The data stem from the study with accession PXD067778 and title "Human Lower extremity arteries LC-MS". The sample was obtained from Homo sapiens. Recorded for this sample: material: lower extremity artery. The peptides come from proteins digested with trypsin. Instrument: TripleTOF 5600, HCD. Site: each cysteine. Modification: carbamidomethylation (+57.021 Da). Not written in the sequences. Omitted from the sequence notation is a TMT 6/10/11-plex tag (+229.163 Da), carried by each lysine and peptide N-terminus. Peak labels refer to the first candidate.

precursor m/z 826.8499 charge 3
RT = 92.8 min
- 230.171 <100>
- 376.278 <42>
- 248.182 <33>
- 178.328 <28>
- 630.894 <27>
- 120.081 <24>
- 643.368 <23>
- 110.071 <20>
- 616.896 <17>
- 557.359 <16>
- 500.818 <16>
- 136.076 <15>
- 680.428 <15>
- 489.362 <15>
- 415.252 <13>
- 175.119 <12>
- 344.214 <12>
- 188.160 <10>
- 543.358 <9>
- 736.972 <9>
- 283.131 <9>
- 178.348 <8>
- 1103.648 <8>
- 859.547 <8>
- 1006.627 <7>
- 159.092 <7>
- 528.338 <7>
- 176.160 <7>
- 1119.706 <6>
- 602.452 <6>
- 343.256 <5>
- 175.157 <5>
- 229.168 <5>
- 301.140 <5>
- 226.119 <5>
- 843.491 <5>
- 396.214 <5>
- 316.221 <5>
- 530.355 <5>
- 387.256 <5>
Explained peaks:
- y1 +K, 376.278
- y2 +L, 489.362
- y3 +I, 602.452
- y6 +GAE, 859.547
- y7 +F, 1006.627
- y8 +L, 1119.706
- b1 +N, 344.214
- b2 +A, 415.252
- b3 +I, 528.338
- b4 +D, 643.368
- b5++ +K, 500.818
- b6++ +L, 557.359
- b7++ +F, 630.894
- b8++ +V, 680.428
- b9++ +L, 736.972
- a1, 316.221
- a2, 387.256
- imm F, 120.081
- intact tag, 230.171
ID: NAIDKLFVLFGAEILK
Certainty: 99%
Modified residues: only the fixed ones
Bond coverage: 13 of 15
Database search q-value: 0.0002
Species: Homo sapiens
Residues whose order the peaks leave open: G11-E13